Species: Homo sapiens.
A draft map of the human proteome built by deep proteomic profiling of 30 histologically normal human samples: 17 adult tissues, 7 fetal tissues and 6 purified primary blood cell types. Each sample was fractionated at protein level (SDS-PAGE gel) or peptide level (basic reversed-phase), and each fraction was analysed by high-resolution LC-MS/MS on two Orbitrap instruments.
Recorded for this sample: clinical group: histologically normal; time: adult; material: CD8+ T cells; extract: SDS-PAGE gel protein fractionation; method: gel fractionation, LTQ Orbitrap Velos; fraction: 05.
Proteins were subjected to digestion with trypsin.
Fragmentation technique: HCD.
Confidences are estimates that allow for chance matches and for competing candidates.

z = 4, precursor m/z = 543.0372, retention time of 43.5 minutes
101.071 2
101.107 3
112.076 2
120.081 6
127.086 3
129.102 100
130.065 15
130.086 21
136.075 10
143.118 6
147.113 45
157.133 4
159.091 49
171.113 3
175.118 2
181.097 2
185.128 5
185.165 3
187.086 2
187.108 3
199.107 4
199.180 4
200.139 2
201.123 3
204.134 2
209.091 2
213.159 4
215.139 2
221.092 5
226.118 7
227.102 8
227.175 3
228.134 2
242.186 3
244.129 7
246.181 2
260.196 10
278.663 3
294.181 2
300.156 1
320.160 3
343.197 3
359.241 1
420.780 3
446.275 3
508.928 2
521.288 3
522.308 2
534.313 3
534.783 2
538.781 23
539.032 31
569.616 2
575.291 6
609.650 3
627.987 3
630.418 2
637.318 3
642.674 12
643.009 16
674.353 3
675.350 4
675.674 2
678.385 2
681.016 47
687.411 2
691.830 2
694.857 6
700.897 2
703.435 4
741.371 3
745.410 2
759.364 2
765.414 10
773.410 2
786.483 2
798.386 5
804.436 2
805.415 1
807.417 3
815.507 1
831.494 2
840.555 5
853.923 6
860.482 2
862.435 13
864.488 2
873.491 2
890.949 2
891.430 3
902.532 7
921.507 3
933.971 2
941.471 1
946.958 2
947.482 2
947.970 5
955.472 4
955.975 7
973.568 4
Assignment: KDVGRPQPGRENFQNWLK [99%]
Mods: none
Elemental formula: C96H149N31O27
Monoisotopic mass: 2168.1239 Da
Mass error: -1.9 ppm
Organism: Homo sapiens
Neutral mass: 2168.120 Da
Residues the ladder does not order: G4-R5, P6-Q7, P8-Q14
Peak annotations:
* 101.071 = Q immonium
* 101.107 = a(1)
* 120.081 = F immonium
* 129.102 = y(1)-H2O
* 130.086 = y(1)-NH3
* 147.113 = y(1)
* 159.091 = W immonium
* 226.118 = b(2)-H2O
* 227.102 = b(2)-NH3
* 242.186 = y(2)-H2O
* 244.129 = b(2)
* 260.196 = y(2)
* 278.663 = b(5) 2+
* 343.197 = b(3)
* 446.275 = y(3)
* 538.781 = p-NH3 4+
* 539.032 = p-NH3 4+ isotope
* 575.291 = b(15) 3+
* 609.650 = y(15) 3+
* 637.318 = b(16) 3+
* 642.674 = y(16) 3+
* 643.009 = y(16) 3+ isotope
* 681.016 = y(17) 3+
* 694.857 = y(11) 2+
* 805.415 = b(14) 2+
* 807.417 = y(13) 2+
* 853.923 = b(15)-NH3 2+
* 862.435 = b(15) 2+
* 946.958 = b(16)-NH3 2+
* 955.472 = b(16) 2+
* 955.975 = b(16) 2+ isotope